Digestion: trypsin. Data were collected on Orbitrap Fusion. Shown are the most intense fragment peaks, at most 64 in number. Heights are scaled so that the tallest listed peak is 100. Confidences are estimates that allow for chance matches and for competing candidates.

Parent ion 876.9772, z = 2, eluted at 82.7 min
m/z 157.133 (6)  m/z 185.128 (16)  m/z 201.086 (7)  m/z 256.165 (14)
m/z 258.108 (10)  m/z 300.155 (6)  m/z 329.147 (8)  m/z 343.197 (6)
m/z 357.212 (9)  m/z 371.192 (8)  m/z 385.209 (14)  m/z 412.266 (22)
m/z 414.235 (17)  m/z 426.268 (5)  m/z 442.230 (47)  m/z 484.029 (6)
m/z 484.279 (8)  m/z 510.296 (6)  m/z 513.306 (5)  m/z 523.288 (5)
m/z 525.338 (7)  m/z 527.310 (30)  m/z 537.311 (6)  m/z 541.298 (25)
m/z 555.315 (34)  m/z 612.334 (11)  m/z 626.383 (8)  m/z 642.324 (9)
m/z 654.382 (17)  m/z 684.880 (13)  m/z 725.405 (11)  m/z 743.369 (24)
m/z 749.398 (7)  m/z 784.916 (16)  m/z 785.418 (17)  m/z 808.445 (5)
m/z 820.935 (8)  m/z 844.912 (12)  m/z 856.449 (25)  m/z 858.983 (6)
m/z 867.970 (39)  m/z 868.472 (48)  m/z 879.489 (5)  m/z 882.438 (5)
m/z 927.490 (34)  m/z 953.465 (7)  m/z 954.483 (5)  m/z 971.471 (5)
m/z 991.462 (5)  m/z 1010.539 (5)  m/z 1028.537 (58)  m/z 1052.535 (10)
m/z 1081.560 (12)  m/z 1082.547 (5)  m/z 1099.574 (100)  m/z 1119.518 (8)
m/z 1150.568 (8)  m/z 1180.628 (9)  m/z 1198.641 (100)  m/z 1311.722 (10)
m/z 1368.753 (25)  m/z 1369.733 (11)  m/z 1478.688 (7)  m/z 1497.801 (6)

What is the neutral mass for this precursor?
With 1.00728 as the proton mass, (m/z − 1.00728) × 2 = 1751.940 Da.

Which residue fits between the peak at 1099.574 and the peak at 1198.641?
Measured gap 99.067 versus residue mass 99.068: a match to valine (V).

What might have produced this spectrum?
1. IAAEGIVATALTDDHKK [0.99]

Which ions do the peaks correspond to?
y3 = 412.266 | y5 = 642.324 | y6 = 743.369 | y7 = 856.449 | y8 = 927.490 | y9 = 1028.537 | y10 = 1099.574 | y11 = 1198.641 | y12 = 1311.722 | y13 = 1368.753 | y13²⁺ = 684.880 | y14 = 1497.801 | y14²⁺ = 749.398 | y15²⁺ = 784.916 | b2 = 185.128 | b3 = 256.165 | b4 = 385.209 | b5 = 442.230 | b6 = 555.315 | b7 = 654.382 | y10-H2O = 1081.560 | y10-NH3 = 1082.547 | y11-H2O = 1180.628 | b10-H2O = 879.489 | a2 = 157.133 | a4 = 357.212 | a5 = 414.235 | a7 = 626.383 | precursor-H2O²⁺ = 867.970 | precursor-NH3²⁺ = 868.472 | internal AE = 201.086 | internal AEG = 258.108 | internal EGI = 300.155 | internal AAEG = 329.147 | internal VATA = 343.197 | internal AEGI = 371.192 | y15²⁺ iso1 = 785.418

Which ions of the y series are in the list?
y3, y5, y6, y7, y8, y9, y10, y11, y12, y13, y14 and y15.

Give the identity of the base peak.
The ion at m/z 1099.574 is y10, corresponding to the last 10 residues (ATALTDDHKK), charge 1+.